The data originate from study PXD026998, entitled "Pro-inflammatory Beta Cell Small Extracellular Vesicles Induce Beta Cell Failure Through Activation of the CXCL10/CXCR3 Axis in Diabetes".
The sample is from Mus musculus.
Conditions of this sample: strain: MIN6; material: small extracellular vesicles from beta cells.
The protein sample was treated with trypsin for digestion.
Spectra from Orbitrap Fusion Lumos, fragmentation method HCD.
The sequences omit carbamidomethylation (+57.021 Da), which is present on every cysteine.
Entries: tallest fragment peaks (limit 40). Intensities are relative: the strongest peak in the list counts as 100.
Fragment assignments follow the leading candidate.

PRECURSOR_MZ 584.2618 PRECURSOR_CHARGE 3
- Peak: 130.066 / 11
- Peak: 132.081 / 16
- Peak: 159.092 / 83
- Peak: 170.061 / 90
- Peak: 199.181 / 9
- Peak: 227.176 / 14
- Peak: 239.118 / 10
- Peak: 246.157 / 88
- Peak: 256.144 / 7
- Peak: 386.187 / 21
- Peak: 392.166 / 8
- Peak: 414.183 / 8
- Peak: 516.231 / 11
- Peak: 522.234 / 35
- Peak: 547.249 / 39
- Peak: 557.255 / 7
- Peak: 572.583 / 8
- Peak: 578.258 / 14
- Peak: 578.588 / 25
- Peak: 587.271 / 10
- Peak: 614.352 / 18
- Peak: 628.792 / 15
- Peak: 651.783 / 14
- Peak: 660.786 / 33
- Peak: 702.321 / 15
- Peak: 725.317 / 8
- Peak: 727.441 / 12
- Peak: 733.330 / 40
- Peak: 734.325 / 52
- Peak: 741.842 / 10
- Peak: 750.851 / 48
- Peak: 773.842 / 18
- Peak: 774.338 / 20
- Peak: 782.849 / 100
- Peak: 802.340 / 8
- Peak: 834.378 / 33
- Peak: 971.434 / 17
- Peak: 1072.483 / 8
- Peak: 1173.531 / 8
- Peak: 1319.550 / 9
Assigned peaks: 159.092 -> Imm-W | 246.157 -> y2 | 256.144 -> a2 | 392.166 -> int(PFM[+15.9949]) | 522.234 -> y13+++ | 547.249 -> y5 | 578.258 -> p-H2O+++ | 578.588 -> p-NH3+++ | 587.271 -> y10++ | 628.792 -> y11-CH4SO++ | 651.783 -> y11-H2O++ | 660.786 -> y11++ | 702.321 -> y12-CH4SO++ | 725.317 -> y12-H2O++ | 733.330 -> y6 | 734.325 -> y12++ | 750.851 -> y13-CH4SO++ | 773.842 -> y13-H2O++ | 774.338 -> y13-NH3++ | 782.849 -> y13++ | 834.378 -> y7 | 971.434 -> y8 | 1072.483 -> y9 | 1173.531 -> y10
First choice: WPFM[+15.9949]TTHTWGEDAR, 99%
Modified residues: oxidation on M4
Chemical formula: C79H107N21O23S
Monoisotopic mass: 1749.7569 Da
Explained intensity: 74%
Bond coverage: 10 of 13
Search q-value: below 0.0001